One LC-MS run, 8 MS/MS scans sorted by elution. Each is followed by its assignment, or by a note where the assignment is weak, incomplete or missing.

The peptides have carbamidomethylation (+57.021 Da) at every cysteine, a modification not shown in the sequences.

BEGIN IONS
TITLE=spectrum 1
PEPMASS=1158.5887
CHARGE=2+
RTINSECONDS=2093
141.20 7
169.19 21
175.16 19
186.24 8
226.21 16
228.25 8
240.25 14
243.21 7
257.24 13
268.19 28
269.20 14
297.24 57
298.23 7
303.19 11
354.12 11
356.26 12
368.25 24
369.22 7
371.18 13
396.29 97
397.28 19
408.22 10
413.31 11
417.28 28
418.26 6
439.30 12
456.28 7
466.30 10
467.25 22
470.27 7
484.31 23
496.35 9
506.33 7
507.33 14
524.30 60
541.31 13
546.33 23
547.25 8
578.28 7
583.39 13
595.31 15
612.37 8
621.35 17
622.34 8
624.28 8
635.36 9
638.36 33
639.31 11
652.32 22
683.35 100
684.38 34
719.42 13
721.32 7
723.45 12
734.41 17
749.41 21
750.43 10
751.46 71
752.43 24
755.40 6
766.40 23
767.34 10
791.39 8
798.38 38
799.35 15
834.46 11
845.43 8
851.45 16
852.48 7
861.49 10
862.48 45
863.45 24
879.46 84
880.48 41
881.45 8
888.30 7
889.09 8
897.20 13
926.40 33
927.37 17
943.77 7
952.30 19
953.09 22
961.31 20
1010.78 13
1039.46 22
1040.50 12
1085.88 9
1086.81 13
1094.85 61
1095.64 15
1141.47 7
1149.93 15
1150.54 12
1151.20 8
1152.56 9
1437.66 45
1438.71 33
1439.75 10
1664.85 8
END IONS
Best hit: GAPAVQQNIPSTLLQDHENQR
Confidence: possible
Peak identities:
879.46  b9
926.40  y7
1152.56  y9
1664.85  y14

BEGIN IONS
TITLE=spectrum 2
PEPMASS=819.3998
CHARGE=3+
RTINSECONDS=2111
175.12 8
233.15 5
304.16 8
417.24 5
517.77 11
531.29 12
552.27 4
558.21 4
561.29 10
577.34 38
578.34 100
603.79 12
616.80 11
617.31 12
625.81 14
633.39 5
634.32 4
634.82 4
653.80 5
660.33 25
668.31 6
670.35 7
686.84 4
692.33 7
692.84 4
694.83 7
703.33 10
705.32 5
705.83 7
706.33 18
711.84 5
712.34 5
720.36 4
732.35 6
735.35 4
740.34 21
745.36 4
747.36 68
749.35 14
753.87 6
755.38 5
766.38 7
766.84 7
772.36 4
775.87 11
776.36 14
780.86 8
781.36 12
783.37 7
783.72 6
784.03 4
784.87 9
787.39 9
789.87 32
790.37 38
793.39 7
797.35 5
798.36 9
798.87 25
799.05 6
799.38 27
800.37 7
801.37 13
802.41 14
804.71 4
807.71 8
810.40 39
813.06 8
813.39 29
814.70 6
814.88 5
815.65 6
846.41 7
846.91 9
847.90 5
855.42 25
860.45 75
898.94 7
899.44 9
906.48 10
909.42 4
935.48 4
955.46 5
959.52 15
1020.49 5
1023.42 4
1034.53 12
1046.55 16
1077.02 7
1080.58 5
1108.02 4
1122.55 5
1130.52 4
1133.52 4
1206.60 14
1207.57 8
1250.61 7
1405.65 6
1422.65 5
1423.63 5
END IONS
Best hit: VNQHVQSLQSECSVLSENLER
Confidence: confident
PTMs: only the fixed ones; Calculated monoisotopic mass: 2455.1762 Da; Matched intensity: 58%
Peak identities:
175.12  y1
304.16  y2
417.24  y3
517.77  b9^2
531.29  y4
552.27  b10-H2O^2
561.29  b10^2
603.79  y10^2
616.80  b11-H2O^2
617.31  b11-NH3^2
625.81  b11^2
660.33  y5
668.31  y11^2
703.33  y12-NH3^2
705.83  b12^2
711.84  y12^2
712.34  y12^2 13C
740.34  b13-H2O^2
747.36  y6
749.35  b13^2
766.84  y13-H2O^2
775.87  y13^2
776.36  b7-NH3
789.87  b14-H2O^2
790.37  b14-NH3^2
793.39  b7
798.87  b14^2
799.38  b14^2 13C
813.39  p-H2O^3
846.41  b15-H2O^2
846.91  b15-NH3^2
855.42  b15^2
860.45  y7
898.94  b16^2
899.44  b16^2 13C
906.48  b8
959.52  y8
1020.49  b18^2
1034.53  b9
1046.55  y9
1077.02  b19^2
1206.60  y10
1250.61  b11
1405.65  y12-NH3
1422.65  y12

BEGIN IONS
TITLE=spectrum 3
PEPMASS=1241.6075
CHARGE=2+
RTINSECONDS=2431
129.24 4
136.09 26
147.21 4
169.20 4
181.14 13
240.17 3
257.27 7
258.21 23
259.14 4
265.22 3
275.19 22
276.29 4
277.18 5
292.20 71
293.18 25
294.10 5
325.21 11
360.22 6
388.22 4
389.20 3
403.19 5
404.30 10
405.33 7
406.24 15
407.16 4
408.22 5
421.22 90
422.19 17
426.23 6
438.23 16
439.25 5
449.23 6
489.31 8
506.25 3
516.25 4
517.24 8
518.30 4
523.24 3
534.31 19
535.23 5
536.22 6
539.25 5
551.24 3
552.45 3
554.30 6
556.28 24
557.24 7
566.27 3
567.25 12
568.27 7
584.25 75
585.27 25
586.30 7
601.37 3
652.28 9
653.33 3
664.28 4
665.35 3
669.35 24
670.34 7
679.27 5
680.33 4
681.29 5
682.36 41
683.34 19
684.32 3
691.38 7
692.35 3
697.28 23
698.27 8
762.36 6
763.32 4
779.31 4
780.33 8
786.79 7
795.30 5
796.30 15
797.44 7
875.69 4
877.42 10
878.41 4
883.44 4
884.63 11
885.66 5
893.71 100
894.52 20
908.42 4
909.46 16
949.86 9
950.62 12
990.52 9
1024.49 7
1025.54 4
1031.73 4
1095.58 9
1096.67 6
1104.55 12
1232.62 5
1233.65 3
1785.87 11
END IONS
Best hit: YQEYIPVQTGAHADLNPFYQK
Confidence: probable
PTMs: none; Calculated monoisotopic mass: 2481.1965 Da; Matched intensity: 15%
Peak identities:
438.23  y3
568.27  y4-NH3
584.25  b4
682.36  y5
1024.49  y8
1104.55  b9-H2O
1232.62  y10
1785.87  y16

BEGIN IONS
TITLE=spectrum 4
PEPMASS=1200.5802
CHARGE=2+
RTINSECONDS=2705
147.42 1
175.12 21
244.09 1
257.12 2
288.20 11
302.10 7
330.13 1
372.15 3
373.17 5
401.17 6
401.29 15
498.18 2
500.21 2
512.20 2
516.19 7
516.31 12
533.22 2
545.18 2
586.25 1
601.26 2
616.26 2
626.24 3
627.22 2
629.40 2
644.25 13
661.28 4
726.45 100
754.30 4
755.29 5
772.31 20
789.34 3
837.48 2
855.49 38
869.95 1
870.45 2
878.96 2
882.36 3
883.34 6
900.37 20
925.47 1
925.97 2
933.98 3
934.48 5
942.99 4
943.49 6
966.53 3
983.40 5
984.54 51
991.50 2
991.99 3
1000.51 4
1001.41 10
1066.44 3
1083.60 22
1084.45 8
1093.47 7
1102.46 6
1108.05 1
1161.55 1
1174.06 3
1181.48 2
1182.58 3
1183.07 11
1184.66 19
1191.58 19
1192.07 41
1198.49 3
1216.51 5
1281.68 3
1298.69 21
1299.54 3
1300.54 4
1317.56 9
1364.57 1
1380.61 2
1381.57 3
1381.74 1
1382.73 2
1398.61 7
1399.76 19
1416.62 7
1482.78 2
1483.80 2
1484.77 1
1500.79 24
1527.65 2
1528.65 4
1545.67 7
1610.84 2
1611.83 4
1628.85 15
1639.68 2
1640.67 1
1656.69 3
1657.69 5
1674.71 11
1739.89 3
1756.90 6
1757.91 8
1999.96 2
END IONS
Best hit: ADDVDQQQTTNTVEEPLDLIR
Confidence: confident
PTMs: none; Calculated monoisotopic mass: 2399.1452 Da; Matched intensity: 89%
Peak identities:
175.12  y1
244.09  int(DQ)
257.12  int(QQ)
288.20  y2
302.10  b3
330.13  int(DDV)
372.15  int(DQQ)
373.17  a4
401.17  b4
401.29  y3
498.18  b5-H2O
500.21  int(DQQQ)
516.19  b5
516.31  y4
616.26  a6
626.24  b6-H2O
627.22  b6-NH3
629.40  y5
644.25  b6
726.45  y6
754.30  b7-H2O
755.29  b7-NH3
772.31  b7
837.48  y7-H2O
855.49  y7
869.95  y15-H2O^2
870.45  y15-H2O^2 13C
878.96  y15^2
882.36  b8-H2O
883.34  b8-NH3
900.37  b8
933.98  y16-H2O^2
934.48  y16-NH3^2
942.99  y16^2
943.49  y16^2 13C
966.53  y8-H2O
983.40  b9-H2O
984.54  y8
991.50  y17-H2O^2
991.99  y17-NH3^2
1000.51  y17^2
1001.41  b9
1083.60  y9
1084.45  b10-H2O
1102.46  b10
1184.66  y10
1191.58  p-H2O^2
1192.07  p-NH3^2
1198.49  b11-H2O
1216.51  b11
1281.68  y11-NH3
1298.69  y11
1299.54  b12-H2O
1300.54  b12-NH3
1317.56  b12
1381.74  y12-H2O
1398.61  b13-H2O
1416.62  b13
1482.78  y13-H2O
1500.79  y13
1527.65  b14-H2O
1528.65  b14-NH3
1545.67  b14
1610.84  y14-H2O
1611.83  y14-NH3
1628.85  y14
1656.69  b15-H2O
1657.69  b15-NH3
1674.71  b15
1739.89  y15-NH3
1756.90  y15
1757.91  y15 13C

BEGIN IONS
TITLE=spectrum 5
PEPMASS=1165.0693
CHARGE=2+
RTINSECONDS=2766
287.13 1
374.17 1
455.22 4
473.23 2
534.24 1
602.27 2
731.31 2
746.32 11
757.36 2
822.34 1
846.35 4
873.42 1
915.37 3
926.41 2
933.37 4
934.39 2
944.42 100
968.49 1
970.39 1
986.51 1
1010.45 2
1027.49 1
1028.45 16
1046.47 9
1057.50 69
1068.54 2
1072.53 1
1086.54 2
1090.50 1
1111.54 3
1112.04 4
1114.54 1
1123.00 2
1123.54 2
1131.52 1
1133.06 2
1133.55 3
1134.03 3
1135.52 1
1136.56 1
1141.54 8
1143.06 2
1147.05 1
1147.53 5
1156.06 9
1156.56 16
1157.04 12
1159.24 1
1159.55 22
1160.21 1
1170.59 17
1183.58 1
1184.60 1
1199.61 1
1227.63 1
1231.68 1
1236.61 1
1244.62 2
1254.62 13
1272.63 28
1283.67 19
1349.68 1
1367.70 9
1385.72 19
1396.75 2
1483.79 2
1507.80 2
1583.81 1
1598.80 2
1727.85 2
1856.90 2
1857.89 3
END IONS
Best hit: SAQSVEEDSILIIPTPDEEEK
Confidence: confident
PTMs: none; Calculated monoisotopic mass: 2328.1220 Da; Matched intensity: 83%
Peak identities:
287.13  b3
374.17  b4
455.22  b5-H2O
473.23  b5
534.24  y4
602.27  b6
731.31  b7
746.32  y6
846.35  b8
915.37  b9-H2O
926.41  y8-H2O
933.37  b9
944.42  y8
1028.45  b10-H2O
1046.47  b10
1057.50  y9
1141.54  b11-H2O
1156.06  p-H2O^2
1156.56  p-NH3^2
1159.55  b11
1170.59  y10
1254.62  b12-H2O
1272.63  b12
1283.67  y11
1367.70  b13-H2O
1385.72  b13
1396.75  y12
1483.79  y13
1583.81  b15
1598.80  y14
1727.85  y15
1856.90  y16

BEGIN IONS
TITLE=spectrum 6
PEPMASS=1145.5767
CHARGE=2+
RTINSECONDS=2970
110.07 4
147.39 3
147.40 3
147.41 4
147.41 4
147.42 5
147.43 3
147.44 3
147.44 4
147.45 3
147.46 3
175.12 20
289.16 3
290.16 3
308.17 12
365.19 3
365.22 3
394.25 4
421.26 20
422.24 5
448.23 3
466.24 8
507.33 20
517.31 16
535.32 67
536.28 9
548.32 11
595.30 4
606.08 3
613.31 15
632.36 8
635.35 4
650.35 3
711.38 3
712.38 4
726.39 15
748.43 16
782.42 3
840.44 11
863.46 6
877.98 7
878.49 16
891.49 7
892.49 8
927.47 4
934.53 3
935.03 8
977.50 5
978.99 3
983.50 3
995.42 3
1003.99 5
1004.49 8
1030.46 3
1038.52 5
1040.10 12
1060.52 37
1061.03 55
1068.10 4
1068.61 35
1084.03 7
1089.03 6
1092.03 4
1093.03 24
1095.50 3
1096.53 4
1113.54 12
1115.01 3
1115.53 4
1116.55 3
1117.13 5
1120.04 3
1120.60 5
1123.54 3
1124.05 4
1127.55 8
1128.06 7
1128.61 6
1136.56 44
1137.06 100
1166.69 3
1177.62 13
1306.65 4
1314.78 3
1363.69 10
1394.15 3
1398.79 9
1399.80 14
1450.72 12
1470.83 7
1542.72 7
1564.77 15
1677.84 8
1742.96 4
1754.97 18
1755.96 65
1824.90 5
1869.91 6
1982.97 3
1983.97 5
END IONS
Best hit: IGHGTFLNSGEGGSLDLVDFVR
Confidence: confident
PTMs: none; Calculated monoisotopic mass: 2289.1390 Da; Matched intensity: 48%
Peak identities:
110.07  imm(H)
175.12  y1
290.16  b3-H2O
308.17  b3
365.19  b4
421.26  y3
448.23  b5-H2O
466.24  b5
536.28  y4
595.30  b6-H2O
613.31  b6
635.35  y5
726.39  b7
748.43  y6
840.44  b8
863.46  y7
927.47  b9
1060.52  y20^2
1061.03  y20^2 13C
1089.03  y21^2
1113.54  b11
1120.60  y10
1136.56  p-H2O^2
1137.06  p-NH3^2
1177.62  y11
1306.65  y12
1363.69  y13
1450.72  y14
1542.72  b16
1564.77  y15
1677.84  y16
1824.90  y17
1869.91  b19
1982.97  y19
1983.97  y19 13C

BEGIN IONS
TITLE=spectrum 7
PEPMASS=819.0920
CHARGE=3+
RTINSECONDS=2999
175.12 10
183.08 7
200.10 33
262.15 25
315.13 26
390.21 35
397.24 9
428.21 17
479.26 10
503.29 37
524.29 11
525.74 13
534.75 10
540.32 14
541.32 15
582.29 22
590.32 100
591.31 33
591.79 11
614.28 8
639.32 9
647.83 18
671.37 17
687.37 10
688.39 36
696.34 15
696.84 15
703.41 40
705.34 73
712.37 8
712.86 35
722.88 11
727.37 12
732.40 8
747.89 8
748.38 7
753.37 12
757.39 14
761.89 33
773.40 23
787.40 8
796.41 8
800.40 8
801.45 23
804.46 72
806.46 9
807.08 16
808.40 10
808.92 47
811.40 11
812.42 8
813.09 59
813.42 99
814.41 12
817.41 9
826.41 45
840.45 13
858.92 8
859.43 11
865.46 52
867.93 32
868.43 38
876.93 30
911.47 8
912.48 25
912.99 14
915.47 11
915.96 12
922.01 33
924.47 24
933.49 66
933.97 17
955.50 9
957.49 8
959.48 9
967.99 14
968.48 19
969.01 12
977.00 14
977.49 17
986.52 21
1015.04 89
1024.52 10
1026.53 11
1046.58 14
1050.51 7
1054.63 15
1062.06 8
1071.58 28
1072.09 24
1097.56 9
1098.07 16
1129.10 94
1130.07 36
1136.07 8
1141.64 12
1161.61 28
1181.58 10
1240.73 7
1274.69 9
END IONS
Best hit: QNLHTWNSSLLDLETLSLQSR
Confidence: confident
PTMs: none; Calculated monoisotopic mass: 2454.2503 Da; Matched intensity: 49%
Peak identities:
175.12  y1
262.15  y2
390.21  y3
503.29  y4
525.74  b9-H2O^2
534.75  b9^2
582.29  b10-H2O^2
590.32  y5
639.32  b11-NH3^2
647.83  b11^2
696.34  b12-H2O^2
696.84  b12-NH3^2
703.41  y6
705.34  b12^2
753.37  b13-NH3^2
761.89  b13^2
804.46  y7
813.09  p-H2O^3
813.42  p-NH3^3
817.41  b14-H2O^2
826.41  b14^2
867.93  b15-H2O^2
868.43  b15-NH3^2
876.93  b15^2
915.47  y8-H2O
924.47  b16-H2O^2
933.49  y8
967.99  b17-H2O^2
968.48  b17-NH3^2
977.00  b17^2
1024.52  b18-H2O^2
1046.58  y9
1097.56  b19^2
1098.07  y19-H2O^2
1161.61  y10
1181.58  b10
1274.69  y11

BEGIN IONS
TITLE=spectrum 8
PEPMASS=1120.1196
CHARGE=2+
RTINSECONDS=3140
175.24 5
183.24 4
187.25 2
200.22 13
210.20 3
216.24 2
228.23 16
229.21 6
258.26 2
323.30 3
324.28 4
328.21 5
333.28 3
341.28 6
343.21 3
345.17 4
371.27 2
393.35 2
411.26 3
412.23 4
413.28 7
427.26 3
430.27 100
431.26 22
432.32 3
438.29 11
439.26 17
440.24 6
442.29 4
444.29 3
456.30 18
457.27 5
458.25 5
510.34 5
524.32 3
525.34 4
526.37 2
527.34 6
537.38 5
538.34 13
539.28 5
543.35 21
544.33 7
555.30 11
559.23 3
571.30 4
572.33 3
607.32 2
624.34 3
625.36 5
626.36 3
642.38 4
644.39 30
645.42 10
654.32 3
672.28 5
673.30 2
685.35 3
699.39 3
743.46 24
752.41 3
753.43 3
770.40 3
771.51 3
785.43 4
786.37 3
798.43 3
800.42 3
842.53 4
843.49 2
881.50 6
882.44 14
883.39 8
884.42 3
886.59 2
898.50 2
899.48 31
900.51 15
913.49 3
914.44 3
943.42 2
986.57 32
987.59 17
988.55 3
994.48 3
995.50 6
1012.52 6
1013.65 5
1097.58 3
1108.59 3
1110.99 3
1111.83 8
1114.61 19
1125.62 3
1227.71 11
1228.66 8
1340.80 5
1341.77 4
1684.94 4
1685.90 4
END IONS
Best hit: QVLDVSQELLQSGVVTLPGTR
Confidence: probable
PTMs: none; Calculated monoisotopic mass: 2238.2220 Da; Matched intensity: 14%
Peak identities:
412.23  y4-H2O
624.34  b6-H2O
626.36  y6-H2O
770.40  b7
986.57  y10
995.50  b9-NH3
1012.52  b9
1097.58  y11-NH3
1108.59  b10-NH3
1114.61  y11
1125.62  b10
1227.71  y12
1340.80  y13
1684.94  y16

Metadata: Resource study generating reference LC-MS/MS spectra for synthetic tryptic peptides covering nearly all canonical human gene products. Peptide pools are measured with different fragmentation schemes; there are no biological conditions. Conditions of this sample: run type: standard. For these spectra the fragmentation method was HCD. These are synthetic peptides, not a digest.